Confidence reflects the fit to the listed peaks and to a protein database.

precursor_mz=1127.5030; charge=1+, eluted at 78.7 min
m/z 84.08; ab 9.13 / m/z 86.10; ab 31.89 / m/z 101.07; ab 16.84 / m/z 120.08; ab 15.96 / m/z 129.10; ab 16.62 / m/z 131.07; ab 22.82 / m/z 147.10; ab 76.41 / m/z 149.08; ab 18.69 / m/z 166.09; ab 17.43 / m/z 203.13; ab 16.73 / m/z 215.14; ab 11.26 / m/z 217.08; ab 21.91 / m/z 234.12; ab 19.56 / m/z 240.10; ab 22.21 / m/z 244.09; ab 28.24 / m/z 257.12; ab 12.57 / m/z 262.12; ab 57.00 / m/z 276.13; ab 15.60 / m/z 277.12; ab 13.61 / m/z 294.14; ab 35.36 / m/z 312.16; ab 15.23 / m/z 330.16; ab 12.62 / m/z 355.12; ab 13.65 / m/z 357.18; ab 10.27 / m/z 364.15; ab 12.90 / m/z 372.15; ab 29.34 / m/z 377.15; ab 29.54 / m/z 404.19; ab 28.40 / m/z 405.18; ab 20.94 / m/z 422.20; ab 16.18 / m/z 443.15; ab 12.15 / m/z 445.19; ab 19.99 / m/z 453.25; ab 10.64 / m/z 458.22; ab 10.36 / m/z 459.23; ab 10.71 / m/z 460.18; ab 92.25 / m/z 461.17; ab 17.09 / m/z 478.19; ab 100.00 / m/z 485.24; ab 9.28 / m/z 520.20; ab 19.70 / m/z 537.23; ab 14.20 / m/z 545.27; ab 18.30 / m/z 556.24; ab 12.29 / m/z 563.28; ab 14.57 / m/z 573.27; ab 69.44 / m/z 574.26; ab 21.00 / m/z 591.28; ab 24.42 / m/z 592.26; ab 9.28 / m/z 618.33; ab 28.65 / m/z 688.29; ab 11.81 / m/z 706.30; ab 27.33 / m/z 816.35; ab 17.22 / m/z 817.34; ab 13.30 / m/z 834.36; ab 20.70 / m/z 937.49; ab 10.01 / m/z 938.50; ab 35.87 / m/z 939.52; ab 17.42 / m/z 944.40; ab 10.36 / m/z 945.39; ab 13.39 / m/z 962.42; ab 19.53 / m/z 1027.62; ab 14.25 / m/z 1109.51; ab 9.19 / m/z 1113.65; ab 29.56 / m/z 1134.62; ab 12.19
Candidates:
1. NFDTIDQQF (confidence 0.99)
Modifications: none; Elemental formula: C50H70N12O18; Theoretical neutral mass: 1126.4931 Da; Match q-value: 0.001; Neutral mass: 1126.496 Da
Assignments:
* 478.19 = b4
* 460.18 = b4-18
* 573.27 = b5-18
* 262.12 = b2
* 294.14 = y2
* 86.10 = immonium L/I
* 377.15 = b3
* 372.15 = internal-DQQ
* 404.19 = y3-18
* 244.09 = internal-DQ
* 706.30 = b6
* 591.28 = b5
* 217.08 = internal-DT
* 574.26 = b5-17
* 834.36 = b7
* 445.19 = internal-DTID
* 520.20 = y4-17
* 234.12 = a2
* 962.42 = b8
* 166.09 = y1
* 816.35 = b7-18
* 461.17 = b4-17
* 101.07 = immonium Q
* 422.20 = y3
* 120.08 = immonium F
* 276.13 = y2-18
* 312.16 = internal-DTI-18
* 563.28 = a5
* 537.23 = y4
* 945.39 = b8-17
* 817.34 = b7-17
* 364.15 = internal-FDT
* 330.16 = internal-DTI
* 257.12 = internal-QQ
* 688.29 = b6-18
* 215.14 = internal-TI
* 458.22 = internal-TIDQ
* 944.40 = b8-18
* 357.18 = internal-IDQ
* 485.24 = internal-IDQQ

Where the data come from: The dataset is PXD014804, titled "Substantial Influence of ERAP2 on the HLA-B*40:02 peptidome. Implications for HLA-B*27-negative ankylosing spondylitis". Source organism: Homo sapiens. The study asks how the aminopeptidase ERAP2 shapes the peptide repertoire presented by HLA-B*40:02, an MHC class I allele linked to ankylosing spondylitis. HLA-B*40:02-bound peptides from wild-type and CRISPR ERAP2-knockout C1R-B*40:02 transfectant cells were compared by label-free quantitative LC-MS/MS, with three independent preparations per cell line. Experimental condition: strain: HMy2.C1R transfected with HLA-B*40:02; material: B lymphoblastoid cells; extract: HLA class I-bound peptides (W6/32 immunoaffinity, acid elution). Data were acquired on peptides that had not been treated with a protease. Instrument: Q Exactive; fragmentation: HCD.